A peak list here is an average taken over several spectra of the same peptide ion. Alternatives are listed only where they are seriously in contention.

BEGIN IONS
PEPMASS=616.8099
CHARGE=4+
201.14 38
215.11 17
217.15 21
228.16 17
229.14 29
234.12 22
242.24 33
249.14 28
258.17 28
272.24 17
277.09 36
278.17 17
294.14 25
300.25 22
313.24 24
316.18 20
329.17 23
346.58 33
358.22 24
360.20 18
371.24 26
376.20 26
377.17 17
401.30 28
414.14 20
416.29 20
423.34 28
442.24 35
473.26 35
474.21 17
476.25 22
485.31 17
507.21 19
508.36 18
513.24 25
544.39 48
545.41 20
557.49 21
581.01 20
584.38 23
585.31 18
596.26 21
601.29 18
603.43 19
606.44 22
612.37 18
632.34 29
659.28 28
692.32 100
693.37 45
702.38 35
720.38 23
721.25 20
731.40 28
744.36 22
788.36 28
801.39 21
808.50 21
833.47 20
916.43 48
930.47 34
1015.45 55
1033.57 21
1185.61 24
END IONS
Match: ADAALLDEMINNIQFIPGDFTR
Estimated confidence: 90%
Molecular formula: C109H170N28O35S; Calculated mass: 2463.2104 Da; Matched intensity: 20%; Backbone bonds with an ion: 7 of 21; Species: Escherichia coli; Order not shown by the fragments: A1-A3, L6-E8, I10-I16, P17-D19, F20-R22
Assigned peaks: y6 = 692.32 | y6 iso1 = 693.37 | b5 = 442.24 | b9 = 930.47 | y3 = 423.34 | b3 = 258.17 | b4 = 329.17 | y14^2 = 833.47 | precursor-H2O^4 = 612.37

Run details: Sample organism: Escherichia coli. Dissociation method: HCD. Fragment m/z values are accurate only to about 0.5.